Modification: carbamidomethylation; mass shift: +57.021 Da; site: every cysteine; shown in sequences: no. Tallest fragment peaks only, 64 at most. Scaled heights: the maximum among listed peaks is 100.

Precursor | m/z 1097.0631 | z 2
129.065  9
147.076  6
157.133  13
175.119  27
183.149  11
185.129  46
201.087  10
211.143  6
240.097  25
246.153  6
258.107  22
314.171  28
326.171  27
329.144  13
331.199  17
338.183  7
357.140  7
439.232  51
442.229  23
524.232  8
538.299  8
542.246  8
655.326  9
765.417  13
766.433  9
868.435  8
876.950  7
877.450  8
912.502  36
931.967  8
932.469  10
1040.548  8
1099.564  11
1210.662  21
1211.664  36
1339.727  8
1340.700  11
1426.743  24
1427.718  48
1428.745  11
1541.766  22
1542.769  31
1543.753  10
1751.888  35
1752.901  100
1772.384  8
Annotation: 439.232 y3+, 185.129 b2+, 912.502 y7+, 1751.888 y15+, 1542.769 b14+, 314.171 b3+, 326.171 int PLD, 175.119 y1+, 240.097 int EQ-H2O, 1426.743 y12+, 442.229 b4+, 258.107 int EQ, 1541.766 y13+, 1210.662 y10+, 765.417 y6+, 157.133 a2+, 329.144 int AEQ, 183.149 int PL-CO, 932.469 y16-NH3++ iso1, 201.087 int AE, 542.246 int PLDSE, 538.299 y4+, 1040.548 y8+, 1339.727 y11+, 931.967 y16-NH3++, 338.183 y2+, 211.143 int PL
Putative peptide: IAEQPLDSELGQFNLVTYR
Reliability: firm, 99%
Chemical formula: C98H153N25O32
Share of listed intensity explained: 62%
Cleavages seen: 15 of 18

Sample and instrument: Digestion: trypsin. For these measurements the instrument was Q Exactive Plus and fragmentation was done by HCD.